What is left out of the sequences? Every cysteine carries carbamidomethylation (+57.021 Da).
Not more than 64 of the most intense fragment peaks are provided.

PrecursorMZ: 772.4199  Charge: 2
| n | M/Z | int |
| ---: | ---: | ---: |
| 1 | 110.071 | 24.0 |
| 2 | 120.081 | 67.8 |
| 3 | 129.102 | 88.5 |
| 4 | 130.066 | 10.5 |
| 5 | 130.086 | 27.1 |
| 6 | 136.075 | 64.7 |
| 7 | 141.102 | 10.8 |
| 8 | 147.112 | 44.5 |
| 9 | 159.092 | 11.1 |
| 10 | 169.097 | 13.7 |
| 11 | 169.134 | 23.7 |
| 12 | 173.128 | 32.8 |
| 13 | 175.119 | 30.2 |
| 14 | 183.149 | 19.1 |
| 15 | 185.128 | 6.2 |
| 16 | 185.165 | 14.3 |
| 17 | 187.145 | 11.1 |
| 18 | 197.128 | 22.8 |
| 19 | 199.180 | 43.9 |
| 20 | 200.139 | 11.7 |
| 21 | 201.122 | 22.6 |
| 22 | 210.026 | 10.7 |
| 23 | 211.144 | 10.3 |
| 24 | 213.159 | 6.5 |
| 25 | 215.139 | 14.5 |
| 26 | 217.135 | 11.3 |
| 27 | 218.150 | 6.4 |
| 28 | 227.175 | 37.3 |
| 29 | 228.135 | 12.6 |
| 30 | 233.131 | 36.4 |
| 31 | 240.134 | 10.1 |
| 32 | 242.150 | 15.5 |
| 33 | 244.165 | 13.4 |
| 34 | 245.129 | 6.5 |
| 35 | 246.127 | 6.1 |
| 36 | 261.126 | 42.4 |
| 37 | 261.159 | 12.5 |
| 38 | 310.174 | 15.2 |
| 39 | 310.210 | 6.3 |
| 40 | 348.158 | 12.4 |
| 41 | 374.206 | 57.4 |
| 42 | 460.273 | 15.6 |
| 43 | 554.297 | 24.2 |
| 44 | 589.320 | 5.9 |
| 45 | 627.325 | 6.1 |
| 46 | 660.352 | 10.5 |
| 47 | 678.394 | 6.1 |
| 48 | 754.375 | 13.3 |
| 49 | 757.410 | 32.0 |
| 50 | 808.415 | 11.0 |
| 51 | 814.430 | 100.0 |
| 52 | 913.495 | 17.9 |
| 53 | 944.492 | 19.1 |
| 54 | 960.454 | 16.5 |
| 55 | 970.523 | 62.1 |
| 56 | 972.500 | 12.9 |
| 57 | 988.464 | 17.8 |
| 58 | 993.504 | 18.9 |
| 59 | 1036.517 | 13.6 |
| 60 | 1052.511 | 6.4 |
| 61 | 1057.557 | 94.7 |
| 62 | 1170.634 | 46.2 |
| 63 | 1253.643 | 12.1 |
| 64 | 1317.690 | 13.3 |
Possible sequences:
1. LLM(ox)LSGVGPAEELAK | good, 90%
Formula: C68H118N16O22S
Calculated mass: 1542.8327 Da
Explained intensity: 57%
Bond coverage: 12 of 14
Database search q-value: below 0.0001
Species: Nasonia vitripennis
Neutral mass: 1542.825 Da
Order not shown by the fragments: E12-L13
Ions assigned: y1-H2O at 129.102 | y1-NH3 at 130.086 | int PA-CO at 141.102 | y1 at 147.112 | int PA at 169.097 | int LA at 185.128 | a2 at 199.180 | y2-H2O at 200.139 | y2-NH3 at 201.122 | y2 at 218.150 | b2 at 227.175 | int LM(ox)-CO at 233.131 | int LM(ox) at 261.126 | b3-CH4SO at 310.210 | int M(ox)LS at 348.158 | b3 at 374.206 | y4 at 460.273 | y5 at 589.320 | y6 at 660.352 | y7 at 757.410 | y8 at 814.430 | y9 at 913.495 | y10 at 970.523 | y11 at 1057.557 | y12 at 1170.634 | y13 at 1317.690

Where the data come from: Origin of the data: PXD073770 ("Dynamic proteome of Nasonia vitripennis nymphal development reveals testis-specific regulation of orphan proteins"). Species: Nasonia vitripennis. Digestion: trypsin. MS/MS acquired on Q Exactive HF.